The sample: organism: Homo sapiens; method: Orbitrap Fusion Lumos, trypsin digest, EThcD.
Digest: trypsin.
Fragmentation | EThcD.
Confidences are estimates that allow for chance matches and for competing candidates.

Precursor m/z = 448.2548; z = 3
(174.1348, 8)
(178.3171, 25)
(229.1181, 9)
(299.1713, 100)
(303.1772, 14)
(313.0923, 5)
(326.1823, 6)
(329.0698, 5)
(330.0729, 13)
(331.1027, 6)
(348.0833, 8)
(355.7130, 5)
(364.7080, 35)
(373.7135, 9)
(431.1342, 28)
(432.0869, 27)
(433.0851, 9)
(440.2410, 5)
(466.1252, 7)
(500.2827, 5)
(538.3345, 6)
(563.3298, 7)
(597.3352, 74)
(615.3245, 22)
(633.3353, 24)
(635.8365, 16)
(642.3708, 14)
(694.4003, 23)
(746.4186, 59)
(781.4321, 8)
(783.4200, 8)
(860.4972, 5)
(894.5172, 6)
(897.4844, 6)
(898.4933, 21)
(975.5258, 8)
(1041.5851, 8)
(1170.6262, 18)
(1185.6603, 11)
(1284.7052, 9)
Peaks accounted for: y4 at 500.2827; y5 at 597.3352; y5++ at 299.1713; y6++ at 355.7130; z6 at 694.4003; z7 at 781.4321; z8 at 894.5172; z9 at 1041.5851; z10 at 1170.6262; b5 at 633.3353; b6 at 746.4186; b6++ at 373.7135; c1 at 174.1348; c2 at 303.1772; c4 at 563.3298; c7 at 860.4972; c8 at 975.5258; c10 at 1185.6603; b5-H2O at 615.3245; b6-H2O++ at 364.7080; DL internal at 229.1181
Peptide: REFLSLPDLPR, very high
Elemental formula: C61H99N17O17 | Calculated mass: 1341.7405 Da | Residues the ladder does not order: L9-P10